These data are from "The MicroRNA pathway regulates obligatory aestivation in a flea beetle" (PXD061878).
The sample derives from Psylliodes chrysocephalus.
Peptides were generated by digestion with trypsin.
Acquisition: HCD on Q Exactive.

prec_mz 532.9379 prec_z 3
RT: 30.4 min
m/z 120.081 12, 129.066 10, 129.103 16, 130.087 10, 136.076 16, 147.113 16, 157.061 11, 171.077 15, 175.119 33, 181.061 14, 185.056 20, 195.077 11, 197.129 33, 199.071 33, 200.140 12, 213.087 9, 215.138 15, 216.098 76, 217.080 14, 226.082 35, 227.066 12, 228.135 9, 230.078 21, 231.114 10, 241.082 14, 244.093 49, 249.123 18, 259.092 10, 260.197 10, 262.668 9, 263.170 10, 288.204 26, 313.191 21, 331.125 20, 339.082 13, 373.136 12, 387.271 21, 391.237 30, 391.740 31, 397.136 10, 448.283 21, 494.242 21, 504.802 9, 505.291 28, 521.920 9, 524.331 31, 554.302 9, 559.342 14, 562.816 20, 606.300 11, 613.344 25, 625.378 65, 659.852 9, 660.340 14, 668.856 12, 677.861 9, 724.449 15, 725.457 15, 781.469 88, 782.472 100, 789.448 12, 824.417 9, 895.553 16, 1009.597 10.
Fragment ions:
  175.119 y1
  199.071 TD-H2O internal
  200.140 NL-CO internal
  216.098 a2
  217.080 TD internal
  226.082 b2-H2O
  227.066 b2-NH3
  228.135 NL internal
  230.078 DN internal
  241.082 EE-H2O internal
  244.093 b2
  259.092 EE internal
  262.668 y4++
  288.204 y2
  313.191 y5++
  331.125 TDN internal
  373.136 b3
  387.271 y3
  391.237 y7++
  504.802 y9++
  524.331 y4
  625.378 y5
  668.856 y12-NH3++
  724.449 y6
  781.469 y7
Shortlist:
1. NEETDNLGVTHVLR [secure]
Mods: none
Formula: C66H109N21O25
Bonds covered: 10 of 13
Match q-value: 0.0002
Protein: Cytochrome b-c1 complex subunit 2, mitochondrial (PSYICH_LOCUS1411, A0A9P0G6Y1)
Location: 67-80
Taxon: Psylliodes chrysocephalus
Order not fixed by the main ion series: N1-E2, T4-D5, N6-L7